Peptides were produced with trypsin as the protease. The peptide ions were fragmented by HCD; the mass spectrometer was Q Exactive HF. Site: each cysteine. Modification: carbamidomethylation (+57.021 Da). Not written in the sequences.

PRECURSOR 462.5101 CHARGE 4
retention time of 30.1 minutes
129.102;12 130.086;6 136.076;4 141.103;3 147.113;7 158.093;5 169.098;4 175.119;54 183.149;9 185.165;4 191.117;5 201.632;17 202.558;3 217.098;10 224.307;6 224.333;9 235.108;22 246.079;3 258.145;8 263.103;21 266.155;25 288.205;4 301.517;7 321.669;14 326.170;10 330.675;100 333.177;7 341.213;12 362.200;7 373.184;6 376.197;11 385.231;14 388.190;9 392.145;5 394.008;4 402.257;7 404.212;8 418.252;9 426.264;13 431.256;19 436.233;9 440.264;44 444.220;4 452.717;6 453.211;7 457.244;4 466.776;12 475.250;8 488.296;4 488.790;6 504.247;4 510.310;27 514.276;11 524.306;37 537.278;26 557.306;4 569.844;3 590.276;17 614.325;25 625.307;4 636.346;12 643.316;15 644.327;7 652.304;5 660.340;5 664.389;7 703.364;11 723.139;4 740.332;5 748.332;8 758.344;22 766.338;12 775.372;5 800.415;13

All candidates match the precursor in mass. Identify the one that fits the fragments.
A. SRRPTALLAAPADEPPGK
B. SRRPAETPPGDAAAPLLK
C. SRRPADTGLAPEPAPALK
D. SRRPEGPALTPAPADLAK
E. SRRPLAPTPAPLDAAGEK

E. Number of matched b and y ions: 1 for A, 1 for B, 1 for C, 1 for D and 12 for E.

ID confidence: secure, 99%
Ions assigned: 129.102 -> y1-H2O, 130.086 -> y1-NH3, 147.113 -> y1, 258.145 -> y2-H2O, 326.170 -> PLD internal, 333.177 -> y3, 341.213 -> b6(2+), 404.212 -> y4, 431.256 -> b8-H2O(2+), 436.233 -> y9(2+), 440.264 -> b8(2+), 457.244 -> y5-H2O, 475.250 -> y5, 488.790 -> b9(2+), 524.306 -> b10(2+), 590.276 -> y6, 664.389 -> b6-NH3, 703.364 -> y7, 800.415 -> y8
Likely also present: RTDALGHVTFGGR [z=3] - 175.119 -> y1, 373.184 -> b3, 444.220 -> b4, 537.278 -> y5, 557.306 -> b5, 614.325 -> b6, 636.346 -> y6